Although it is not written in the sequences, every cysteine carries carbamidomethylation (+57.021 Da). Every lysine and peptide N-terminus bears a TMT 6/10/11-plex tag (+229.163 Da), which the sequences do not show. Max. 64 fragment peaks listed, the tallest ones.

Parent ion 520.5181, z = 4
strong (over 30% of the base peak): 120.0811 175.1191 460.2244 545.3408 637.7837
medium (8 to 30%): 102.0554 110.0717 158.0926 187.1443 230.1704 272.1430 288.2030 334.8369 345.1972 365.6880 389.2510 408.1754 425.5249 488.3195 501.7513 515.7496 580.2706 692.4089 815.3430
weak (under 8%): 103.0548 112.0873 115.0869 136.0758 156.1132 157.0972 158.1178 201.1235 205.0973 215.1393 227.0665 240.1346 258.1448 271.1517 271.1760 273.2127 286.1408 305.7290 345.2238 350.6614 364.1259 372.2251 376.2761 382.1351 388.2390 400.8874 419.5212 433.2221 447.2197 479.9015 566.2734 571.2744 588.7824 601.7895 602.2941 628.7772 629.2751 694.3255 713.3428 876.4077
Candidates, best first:
#1 DDNRYHEDIFGVTLR, probability 99%
Chemical formula: C88[13C]4H140N25[15N]O29; Matched intensity: 79%; Observed mass: 2078.043 Da; Residues whose order the peaks leave open: N3-R4
What each peak is:
- E immonium, 102.0554
- H immonium, 110.0717
- R-NH3 immonium, 112.0873
- F immonium, 120.0811
- Y immonium, 136.0758
- GV internal, 157.0972
- y1-NH3+, 158.0926
- y1+, 175.1191
- TL-CO internal, 187.1443
- VT internal, 201.1235
- FG internal, 205.0973
- TL internal, 215.1393
- cleaved tag, 230.1704
- GVT-H2O internal, 240.1346
- GVT internal, 258.1448
- NR internal, 271.1517
- y2-NH3+, 271.1760
- y2+, 288.2030
- b1+, 345.1972
- HED-H2O internal, 364.1259
- b4++, 365.6880
- y3-NH3+, 372.2251
- HED internal, 382.1351
- y3+, 389.2510
- b8+++, 425.5249
- b5++, 447.2197
- b2+, 460.2244
- y4+, 488.3195
- b6++, 515.7496
- y5+, 545.3408
- NRYH internal, 571.2744
- b7++, 580.2706
- b8-H2O++, 628.7772
- b8-NH3++, 629.2751
- b8++, 637.7837
- y6+, 692.4089
- b9++, 694.3255
- b4-NH3+, 713.3428
- b5-NH3+, 876.4077

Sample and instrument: Species sampled: Mus musculus. Sample conditions: strain: C57BL/6 background; material: tibialis anterior muscle; health: mixed: healthy and Duchenne muscular dystrophy models; time: 80 weeks of age; multiplexed genotypes: wild type, mdx, mdx52 (3 mice each); fraction: IEF fraction 47. The proteins underwent trypsin digestion. Mass spectrometer Q Exactive, fragmentation HCD.